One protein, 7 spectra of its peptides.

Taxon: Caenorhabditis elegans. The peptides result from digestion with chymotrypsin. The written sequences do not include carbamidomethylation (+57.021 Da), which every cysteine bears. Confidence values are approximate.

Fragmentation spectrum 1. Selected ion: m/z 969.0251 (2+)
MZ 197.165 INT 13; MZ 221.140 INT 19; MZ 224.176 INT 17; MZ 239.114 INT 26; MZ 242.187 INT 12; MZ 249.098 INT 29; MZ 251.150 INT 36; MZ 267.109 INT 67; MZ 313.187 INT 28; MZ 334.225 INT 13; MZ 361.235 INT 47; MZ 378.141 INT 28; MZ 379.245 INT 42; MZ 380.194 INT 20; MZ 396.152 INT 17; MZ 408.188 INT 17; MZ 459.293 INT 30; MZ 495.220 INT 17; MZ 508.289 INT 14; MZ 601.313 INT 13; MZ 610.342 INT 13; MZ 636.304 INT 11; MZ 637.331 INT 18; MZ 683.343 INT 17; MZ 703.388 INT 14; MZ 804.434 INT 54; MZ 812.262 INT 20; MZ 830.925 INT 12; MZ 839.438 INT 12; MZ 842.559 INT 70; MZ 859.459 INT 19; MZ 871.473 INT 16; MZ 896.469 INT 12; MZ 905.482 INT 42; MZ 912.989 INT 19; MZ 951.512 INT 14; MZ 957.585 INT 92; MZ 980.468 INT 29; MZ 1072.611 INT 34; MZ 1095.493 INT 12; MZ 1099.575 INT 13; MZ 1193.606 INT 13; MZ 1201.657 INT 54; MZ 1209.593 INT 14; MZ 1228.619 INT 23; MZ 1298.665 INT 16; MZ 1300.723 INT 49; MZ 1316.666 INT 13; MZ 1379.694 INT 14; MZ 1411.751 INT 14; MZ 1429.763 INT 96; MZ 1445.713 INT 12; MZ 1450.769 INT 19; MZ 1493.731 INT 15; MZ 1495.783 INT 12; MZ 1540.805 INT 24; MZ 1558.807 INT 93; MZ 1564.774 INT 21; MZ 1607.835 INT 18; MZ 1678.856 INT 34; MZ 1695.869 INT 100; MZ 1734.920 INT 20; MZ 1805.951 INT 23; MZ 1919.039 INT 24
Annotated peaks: 459.293 -> y4 | 842.559 -> y7 | 957.585 -> y8 | 1072.611 -> y9 | 1201.657 -> y10 | 1300.723 -> y11 | 1429.763 -> y12 | 1558.807 -> y13 | 1695.869 -> y14 | 242.187 -> b2 | 379.245 -> b3 | 508.289 -> b4 | 637.331 -> b5 | 980.468 -> b8 | 1095.493 -> b9 | 1379.694 -> b11 | 1734.920 -> b14 | 1805.951 -> b15 | 313.187 -> y3-H2O | 1411.751 -> y12-H2O | 1540.805 -> y13-H2O | 1678.856 -> y14-NH3 | 839.438 -> y14-H2O^2+ | 896.469 -> y15-NH3^2+ | 224.176 -> b2-H2O | 361.235 -> b3-H2O | 239.114 -> internal-HE-CO | 249.098 -> internal-HE-H2O | 251.150 -> internal-LH | 267.109 -> internal-HE | 378.141 -> internal-HEE-H2O | 380.194 -> internal-LHE | 396.152 -> internal-HEE | 495.220 -> internal-HEEV
ID: KLHEEVEDDRKVKQAL - confident, 98%

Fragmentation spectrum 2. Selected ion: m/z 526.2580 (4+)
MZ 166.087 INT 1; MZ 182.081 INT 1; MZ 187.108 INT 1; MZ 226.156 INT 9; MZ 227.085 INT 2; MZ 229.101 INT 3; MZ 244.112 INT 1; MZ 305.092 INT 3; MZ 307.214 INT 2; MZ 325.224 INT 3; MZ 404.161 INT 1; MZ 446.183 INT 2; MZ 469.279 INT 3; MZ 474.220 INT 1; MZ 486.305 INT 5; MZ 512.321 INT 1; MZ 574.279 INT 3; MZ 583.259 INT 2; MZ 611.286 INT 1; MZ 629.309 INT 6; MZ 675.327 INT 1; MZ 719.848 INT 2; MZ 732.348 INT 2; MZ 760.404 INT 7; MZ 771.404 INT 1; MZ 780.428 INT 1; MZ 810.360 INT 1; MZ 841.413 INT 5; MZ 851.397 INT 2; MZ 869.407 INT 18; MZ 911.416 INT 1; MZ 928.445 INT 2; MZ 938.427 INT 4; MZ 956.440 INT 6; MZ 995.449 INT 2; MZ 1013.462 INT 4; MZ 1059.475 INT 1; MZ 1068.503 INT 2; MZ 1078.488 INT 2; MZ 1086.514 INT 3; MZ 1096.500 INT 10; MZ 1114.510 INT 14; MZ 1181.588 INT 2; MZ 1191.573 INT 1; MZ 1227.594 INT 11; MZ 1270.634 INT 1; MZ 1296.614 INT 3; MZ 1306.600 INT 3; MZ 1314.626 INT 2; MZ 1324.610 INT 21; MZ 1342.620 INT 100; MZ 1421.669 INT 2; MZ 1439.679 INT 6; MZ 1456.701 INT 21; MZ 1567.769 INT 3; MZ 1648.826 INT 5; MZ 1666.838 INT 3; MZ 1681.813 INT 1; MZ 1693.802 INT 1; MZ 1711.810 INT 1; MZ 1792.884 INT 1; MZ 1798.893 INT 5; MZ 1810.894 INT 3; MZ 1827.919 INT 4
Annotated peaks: 760.404 -> y7 | 446.183 -> b3 | 574.279 -> b4 | 675.327 -> b5 | 732.348 -> b6 | 869.407 -> b7 | 956.440 -> b8 | 1013.462 -> b9 | 1114.510 -> b10 | 1227.594 -> b11 | 1342.620 -> b12 | 1439.679 -> b13 | 1567.769 -> b14 | 1666.838 -> b15 | 1810.894 -> b17 | 851.397 -> b7-H2O | 938.427 -> b8-H2O | 995.449 -> b9-H2O | 1096.500 -> b10-H2O | 1324.610 -> b12-H2O | 1421.669 -> b13-H2O | 1648.826 -> b15-H2O | 1792.884 -> b17-H2O | 841.413 -> a7 | 928.445 -> a8 | 1086.514 -> a10 | 1314.626 -> a12 | 187.108 -> internal-VS | 226.156 -> internal-PK | 305.092 -> internal-SGC | 325.224 -> internal-PKV | 404.161 -> internal-VSGC | 469.279 -> internal-PKVSG | 629.309 -> internal-PKVSGC
ID: RCEKTGHSGTLDPKVSGCL - confident, 99%

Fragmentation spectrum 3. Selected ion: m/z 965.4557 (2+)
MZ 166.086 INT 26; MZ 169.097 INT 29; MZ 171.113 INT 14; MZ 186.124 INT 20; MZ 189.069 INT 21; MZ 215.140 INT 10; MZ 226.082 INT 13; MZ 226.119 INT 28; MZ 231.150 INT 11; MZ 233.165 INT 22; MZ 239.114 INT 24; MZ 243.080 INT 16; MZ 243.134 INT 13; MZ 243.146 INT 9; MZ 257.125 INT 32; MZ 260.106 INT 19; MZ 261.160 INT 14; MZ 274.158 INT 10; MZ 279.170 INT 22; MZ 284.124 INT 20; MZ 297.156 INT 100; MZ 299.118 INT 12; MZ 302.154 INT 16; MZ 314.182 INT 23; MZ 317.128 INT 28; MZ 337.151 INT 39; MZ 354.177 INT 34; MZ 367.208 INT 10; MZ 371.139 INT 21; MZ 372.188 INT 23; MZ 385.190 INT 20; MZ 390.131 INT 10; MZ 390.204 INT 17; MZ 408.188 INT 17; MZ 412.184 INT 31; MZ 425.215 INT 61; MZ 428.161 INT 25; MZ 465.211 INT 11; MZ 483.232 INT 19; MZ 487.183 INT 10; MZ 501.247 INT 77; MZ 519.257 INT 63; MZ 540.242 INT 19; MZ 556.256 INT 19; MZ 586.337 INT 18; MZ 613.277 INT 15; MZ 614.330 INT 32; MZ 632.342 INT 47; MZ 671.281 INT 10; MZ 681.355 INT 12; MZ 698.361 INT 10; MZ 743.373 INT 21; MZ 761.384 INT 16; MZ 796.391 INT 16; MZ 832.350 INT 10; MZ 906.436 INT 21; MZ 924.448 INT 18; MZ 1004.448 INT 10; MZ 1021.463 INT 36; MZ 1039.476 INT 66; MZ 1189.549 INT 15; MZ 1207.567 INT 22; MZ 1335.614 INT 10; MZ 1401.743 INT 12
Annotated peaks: 166.086 -> y1 | 279.170 -> y2 | 372.188 -> b3 | 519.257 -> b4 | 632.342 -> b5 | 761.384 -> b6 | 924.448 -> b7 | 1039.476 -> b8 | 1207.567 -> b10 | 1335.614 -> b11 | 261.160 -> y2-H2O | 226.082 -> b2-H2O | 354.177 -> b3-H2O | 501.247 -> b4-H2O | 614.330 -> b5-H2O | 743.373 -> b6-H2O | 906.436 -> b7-H2O | 1021.463 -> b8-H2O | 1189.549 -> b10-H2O | 284.124 -> internal-DPA | 297.156 -> internal-PAQ | 302.154 -> internal-MGI | 317.128 -> internal-QMG | 390.204 -> internal-FIE | 412.184 -> internal-DPAQ | 425.215 -> internal-PAQQ | 556.256 -> internal-PAQQM | 613.277 -> internal-PAQQMG
ID: ENKFIEYDPAQQMGIF - confident, 99%

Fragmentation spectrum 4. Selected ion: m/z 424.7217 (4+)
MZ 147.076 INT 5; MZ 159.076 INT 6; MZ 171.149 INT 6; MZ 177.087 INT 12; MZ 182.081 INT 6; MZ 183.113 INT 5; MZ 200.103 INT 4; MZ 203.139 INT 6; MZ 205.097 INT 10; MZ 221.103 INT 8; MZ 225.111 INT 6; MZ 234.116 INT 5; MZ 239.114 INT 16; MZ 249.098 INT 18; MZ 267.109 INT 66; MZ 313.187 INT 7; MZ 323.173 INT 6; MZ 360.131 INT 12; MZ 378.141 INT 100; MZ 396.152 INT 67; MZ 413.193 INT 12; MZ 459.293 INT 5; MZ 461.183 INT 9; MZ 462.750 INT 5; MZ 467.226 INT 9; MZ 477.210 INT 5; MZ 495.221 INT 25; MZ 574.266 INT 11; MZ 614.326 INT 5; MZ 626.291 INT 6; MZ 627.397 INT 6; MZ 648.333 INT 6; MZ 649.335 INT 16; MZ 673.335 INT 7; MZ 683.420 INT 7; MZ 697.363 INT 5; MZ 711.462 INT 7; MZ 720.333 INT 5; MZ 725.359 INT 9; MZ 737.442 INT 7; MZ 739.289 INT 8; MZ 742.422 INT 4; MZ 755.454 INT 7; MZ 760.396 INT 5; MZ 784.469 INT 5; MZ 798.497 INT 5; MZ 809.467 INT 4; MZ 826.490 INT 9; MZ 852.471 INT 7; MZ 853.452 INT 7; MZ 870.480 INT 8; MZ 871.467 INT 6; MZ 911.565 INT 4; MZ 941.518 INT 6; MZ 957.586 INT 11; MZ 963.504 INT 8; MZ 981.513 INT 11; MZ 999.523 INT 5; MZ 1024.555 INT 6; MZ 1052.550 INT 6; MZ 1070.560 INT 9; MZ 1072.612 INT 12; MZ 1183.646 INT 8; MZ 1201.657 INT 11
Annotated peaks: 203.139 -> y2 | 459.293 -> y4 | 957.586 -> y8 | 1072.612 -> y9 | 1201.657 -> y10 | 267.109 -> b2 | 396.152 -> b3 | 495.221 -> b4 | 739.289 -> b6 | 313.187 -> y3-H2O | 1183.646 -> y10-H2O | 249.098 -> b2-H2O | 378.141 -> b3-H2O | 477.210 -> b4-H2O | 239.114 -> a2 | 467.226 -> a4 | 200.103 -> internal-QA
ID: HEEVEDDRKVKQAL - confident, 99%

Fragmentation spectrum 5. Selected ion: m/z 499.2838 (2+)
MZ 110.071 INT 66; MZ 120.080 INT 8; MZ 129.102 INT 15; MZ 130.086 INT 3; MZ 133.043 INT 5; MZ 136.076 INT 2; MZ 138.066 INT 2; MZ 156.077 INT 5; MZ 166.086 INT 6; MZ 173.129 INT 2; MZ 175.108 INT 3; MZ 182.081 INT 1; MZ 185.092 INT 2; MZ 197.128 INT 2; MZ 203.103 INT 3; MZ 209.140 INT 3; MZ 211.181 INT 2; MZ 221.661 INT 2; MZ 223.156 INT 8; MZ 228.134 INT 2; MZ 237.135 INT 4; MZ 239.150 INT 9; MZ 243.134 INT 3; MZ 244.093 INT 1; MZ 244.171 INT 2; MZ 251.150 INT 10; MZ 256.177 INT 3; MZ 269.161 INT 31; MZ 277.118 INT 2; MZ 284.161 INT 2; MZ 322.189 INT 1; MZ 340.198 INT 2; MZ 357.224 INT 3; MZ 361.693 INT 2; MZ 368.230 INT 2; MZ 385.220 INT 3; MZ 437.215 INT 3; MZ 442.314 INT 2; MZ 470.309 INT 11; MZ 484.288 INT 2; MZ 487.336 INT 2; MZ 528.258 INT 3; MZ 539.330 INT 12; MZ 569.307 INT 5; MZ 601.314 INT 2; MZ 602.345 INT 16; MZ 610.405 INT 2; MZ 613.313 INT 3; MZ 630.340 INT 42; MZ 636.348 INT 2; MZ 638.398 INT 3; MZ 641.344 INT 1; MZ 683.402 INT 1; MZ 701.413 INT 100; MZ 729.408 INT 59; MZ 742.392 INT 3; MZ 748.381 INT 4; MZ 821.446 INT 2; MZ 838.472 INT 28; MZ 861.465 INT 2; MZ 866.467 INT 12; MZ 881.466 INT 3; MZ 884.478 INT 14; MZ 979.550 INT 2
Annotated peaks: 269.161 -> y2 | 368.230 -> y3 | 528.258 -> y4 | 641.344 -> y5 | 742.392 -> y6 | 256.177 -> b2 | 357.224 -> b3 | 470.309 -> b4 | 630.340 -> b5 | 729.408 -> b6 | 866.467 -> b7 | 251.150 -> y2-H2O | 881.466 -> y7-NH3 | 239.150 -> b2-NH3 | 340.198 -> b3-NH3 | 613.313 -> b5-NH3 | 442.314 -> a4 | 602.345 -> a5 | 701.413 -> a6 | 838.472 -> a7 | 209.140 -> internal-VH-CO | 237.135 -> internal-VH | 110.071 -> immonium H | 133.043 -> immonium C(cam)
ID: VRTICVHL - confident, 99%

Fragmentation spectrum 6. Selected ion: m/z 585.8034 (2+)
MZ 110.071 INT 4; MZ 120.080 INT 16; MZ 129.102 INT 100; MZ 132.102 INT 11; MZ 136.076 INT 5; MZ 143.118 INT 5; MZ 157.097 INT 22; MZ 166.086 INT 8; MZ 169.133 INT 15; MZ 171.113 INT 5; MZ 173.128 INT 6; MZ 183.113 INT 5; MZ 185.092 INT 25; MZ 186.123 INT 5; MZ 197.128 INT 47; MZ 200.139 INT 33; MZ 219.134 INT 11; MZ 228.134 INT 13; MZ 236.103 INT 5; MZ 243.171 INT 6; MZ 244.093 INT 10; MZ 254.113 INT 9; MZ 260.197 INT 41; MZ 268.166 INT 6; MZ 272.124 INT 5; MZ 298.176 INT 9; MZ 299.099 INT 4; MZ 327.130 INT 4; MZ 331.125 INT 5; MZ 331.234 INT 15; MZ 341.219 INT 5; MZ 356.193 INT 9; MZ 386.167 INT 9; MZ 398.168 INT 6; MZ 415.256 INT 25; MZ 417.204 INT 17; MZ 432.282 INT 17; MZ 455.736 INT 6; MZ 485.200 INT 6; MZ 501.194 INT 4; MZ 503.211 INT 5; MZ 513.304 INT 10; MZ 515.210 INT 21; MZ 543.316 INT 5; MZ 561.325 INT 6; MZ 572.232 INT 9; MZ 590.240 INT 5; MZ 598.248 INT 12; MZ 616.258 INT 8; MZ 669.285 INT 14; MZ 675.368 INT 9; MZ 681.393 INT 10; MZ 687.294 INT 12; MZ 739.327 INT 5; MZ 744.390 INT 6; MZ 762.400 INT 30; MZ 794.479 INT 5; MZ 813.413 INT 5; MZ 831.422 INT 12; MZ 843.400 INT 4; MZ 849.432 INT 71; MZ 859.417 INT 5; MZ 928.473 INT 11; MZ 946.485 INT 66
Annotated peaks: 132.102 -> y1 | 260.197 -> y2 | 331.234 -> y3 | 432.282 -> y4 | 561.325 -> y5 | 675.368 -> y6 | 762.400 -> y7 | 849.432 -> y8 | 946.485 -> y9 | 739.327 -> b7 | 243.171 -> y2-NH3 | 415.256 -> y4-NH3 | 543.316 -> y5-H2O | 744.390 -> y7-H2O | 831.422 -> y8-H2O | 928.473 -> y9-H2O | 197.128 -> a2 | 157.097 -> internal-PS-CO | 185.092 -> internal-PS | 200.139 -> internal-AK | 244.093 -> internal-NE | 254.113 -> internal-PSS-H2O | 272.124 -> internal-PSS | 298.176 -> internal-LPS | 331.125 -> internal-SNE | 386.167 -> internal-PSSN | 515.210 -> internal-PSSNE | 616.258 -> internal-PSSNET
ID: [Gln->pyro-Glu]-QLPSSNETAKL - confident, 99%

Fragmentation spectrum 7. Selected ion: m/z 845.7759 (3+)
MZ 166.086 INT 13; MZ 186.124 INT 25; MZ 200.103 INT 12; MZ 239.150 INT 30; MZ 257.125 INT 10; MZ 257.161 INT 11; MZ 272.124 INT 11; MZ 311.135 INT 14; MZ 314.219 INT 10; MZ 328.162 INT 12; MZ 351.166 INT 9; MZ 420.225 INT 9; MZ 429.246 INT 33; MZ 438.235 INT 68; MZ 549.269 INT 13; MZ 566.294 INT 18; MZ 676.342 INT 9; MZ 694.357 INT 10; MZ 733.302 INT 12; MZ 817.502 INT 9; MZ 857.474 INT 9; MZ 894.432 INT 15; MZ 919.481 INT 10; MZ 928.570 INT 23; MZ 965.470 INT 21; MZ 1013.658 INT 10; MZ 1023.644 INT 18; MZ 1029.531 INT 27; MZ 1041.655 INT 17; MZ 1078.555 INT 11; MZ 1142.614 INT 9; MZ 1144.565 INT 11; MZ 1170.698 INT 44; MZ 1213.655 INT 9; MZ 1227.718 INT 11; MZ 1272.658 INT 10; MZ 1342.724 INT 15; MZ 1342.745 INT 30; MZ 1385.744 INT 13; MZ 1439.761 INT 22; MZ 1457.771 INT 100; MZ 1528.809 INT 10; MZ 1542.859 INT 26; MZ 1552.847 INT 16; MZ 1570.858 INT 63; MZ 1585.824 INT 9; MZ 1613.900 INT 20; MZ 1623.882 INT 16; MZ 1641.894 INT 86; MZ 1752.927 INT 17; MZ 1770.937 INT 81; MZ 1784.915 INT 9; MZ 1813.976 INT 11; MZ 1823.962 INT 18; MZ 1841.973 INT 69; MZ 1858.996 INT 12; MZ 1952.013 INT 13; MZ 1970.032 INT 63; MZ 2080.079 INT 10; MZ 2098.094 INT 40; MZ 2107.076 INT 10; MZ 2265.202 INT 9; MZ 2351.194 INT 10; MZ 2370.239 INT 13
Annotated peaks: 166.086 -> y1 | 438.235 -> y4 | 566.294 -> y5 | 694.357 -> y6 | 894.432 -> y8 | 965.470 -> y9 | 1078.555 -> y10 | 2107.076 -> y19 | 186.124 -> b2 | 314.219 -> b3 | 429.246 -> b4 | 928.570 -> b8 | 1041.655 -> b9 | 1170.698 -> b10 | 1227.718 -> b11 | 1342.745 -> b12 | 1457.771 -> b13 | 1570.858 -> b14 | 1641.894 -> b15 | 1770.937 -> b16 | 1841.973 -> b17 | 1970.032 -> b18 | 2098.094 -> b19 | 2370.239 -> b22 | 420.225 -> y4-H2O | 549.269 -> y5-NH3 | 676.342 -> y6-H2O | 1023.644 -> b9-H2O | 1439.761 -> b13-H2O | 1552.847 -> b14-H2O | 1623.882 -> b15-H2O | 1752.927 -> b16-H2O | 1823.962 -> b17-H2O | 1952.013 -> b18-H2O | 2080.079 -> b19-H2O | 2265.202 -> b21-H2O | 1013.658 -> a9 | 1542.859 -> a14 | 1613.900 -> a15 | 1813.976 -> a17 | 200.103 -> internal-AQ | 257.125 -> internal-QQ | 257.161 -> internal-QK | 272.124 -> internal-AEA | 328.162 -> internal-AQQ
ID: GKKDKRSKLEGDDLAEAQQKGSF - confident, 99%

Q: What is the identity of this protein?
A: Putative H/ACA ribonucleoprotein complex subunit 4 (dkc-1, O17919).

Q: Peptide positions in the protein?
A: GKKDKRSKLEGDDLAEAQQKGSF (2-24), QLPSSNETAKL (25-35), RCEKTGHSGTLDPKVSGCL (102-120), KLHEEVEDDRKVKQAL (146-161), HEEVEDDRKVKQAL (148-161), ENKFIEYDPAQQMGIF (189-204), VRTICVHL (214-221).

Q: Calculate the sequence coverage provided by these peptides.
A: They account for 93 of the protein's 445 residues (21%).